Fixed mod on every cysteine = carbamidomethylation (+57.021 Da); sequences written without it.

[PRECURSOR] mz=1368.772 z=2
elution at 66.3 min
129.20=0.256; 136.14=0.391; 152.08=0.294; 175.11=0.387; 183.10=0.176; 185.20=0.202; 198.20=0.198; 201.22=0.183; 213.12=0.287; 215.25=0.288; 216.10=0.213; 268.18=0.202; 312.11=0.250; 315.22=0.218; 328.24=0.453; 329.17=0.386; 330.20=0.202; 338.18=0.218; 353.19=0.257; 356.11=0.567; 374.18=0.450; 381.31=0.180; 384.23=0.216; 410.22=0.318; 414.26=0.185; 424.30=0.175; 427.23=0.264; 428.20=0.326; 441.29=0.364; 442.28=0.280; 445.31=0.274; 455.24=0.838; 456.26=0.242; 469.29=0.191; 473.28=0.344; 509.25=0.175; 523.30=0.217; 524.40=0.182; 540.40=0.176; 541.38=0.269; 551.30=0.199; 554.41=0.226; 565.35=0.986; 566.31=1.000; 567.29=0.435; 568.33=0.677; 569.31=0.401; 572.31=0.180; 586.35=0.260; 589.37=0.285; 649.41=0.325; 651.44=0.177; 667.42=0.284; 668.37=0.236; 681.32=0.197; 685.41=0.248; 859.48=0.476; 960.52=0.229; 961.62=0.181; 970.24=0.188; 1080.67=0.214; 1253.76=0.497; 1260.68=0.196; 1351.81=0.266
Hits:
* GTNTVIVLPIGIGQLGKDTPINWTTK | 0.90
Mods: none
Calculated monoisotopic mass: 2735.5222 Da
Cleavages seen: 9 of 25
Organism: Escherichia coli
Assigned peaks:
  129.20 y1-H2O
  356.11 b4-H2O
  374.18 b4
  445.31 a5
  455.24 b5-H2O
  473.28 b5
  568.33 b6-H2O
  586.35 b6
  649.41 y5
  667.42 b7-H2O
  685.41 b7
  859.48 y7
  960.52 y8
  970.24 y18^2+
  1260.68 y11

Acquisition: This one is from Escherichia coli. Conditions of this sample: material: cell pellet; medium: Mueller-Hinton II broth; time: overnight culture. Enzyme used for proteolysis: trypsin. MS/MS on Orbitrap Fusion Lumos, fragmentation by HCD. Fragment tolerance: 0.5 m/z.